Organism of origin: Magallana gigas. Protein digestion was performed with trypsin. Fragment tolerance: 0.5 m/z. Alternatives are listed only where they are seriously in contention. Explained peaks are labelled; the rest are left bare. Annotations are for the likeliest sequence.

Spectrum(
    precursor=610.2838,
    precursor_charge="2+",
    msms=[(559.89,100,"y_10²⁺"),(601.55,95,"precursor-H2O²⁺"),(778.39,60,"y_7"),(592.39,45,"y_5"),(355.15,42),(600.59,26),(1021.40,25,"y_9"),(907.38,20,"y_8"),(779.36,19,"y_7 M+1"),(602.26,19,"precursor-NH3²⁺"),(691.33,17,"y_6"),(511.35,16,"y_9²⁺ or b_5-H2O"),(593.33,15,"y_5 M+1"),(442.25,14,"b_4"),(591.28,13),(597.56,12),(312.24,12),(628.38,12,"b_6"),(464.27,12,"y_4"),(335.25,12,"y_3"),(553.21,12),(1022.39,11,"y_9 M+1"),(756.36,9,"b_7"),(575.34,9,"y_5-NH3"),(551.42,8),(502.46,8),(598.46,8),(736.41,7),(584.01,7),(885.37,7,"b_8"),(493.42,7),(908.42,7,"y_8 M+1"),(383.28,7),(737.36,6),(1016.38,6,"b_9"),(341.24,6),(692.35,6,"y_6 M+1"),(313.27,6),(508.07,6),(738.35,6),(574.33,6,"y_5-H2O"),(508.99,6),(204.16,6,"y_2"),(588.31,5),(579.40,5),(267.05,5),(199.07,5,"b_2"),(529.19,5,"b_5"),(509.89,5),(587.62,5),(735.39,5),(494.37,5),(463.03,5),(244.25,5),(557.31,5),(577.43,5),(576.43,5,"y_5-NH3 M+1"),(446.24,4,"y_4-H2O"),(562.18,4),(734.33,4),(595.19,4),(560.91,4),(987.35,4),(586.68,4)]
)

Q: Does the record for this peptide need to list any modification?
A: Modifications to report: none.

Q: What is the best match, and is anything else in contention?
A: {"TPNESVQEMGK": 0.99}

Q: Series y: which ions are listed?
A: y2, y3, y4, y5, y6, y7, y8, y9 and y10.

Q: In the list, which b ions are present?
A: b2, b4, b5, b6, b7, b8 and b9.

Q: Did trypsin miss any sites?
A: Missed sites: 0.

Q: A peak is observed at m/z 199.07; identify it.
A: For m/z 199.07, the assignment is b_2: the first 2 residues (TP), charge 1+.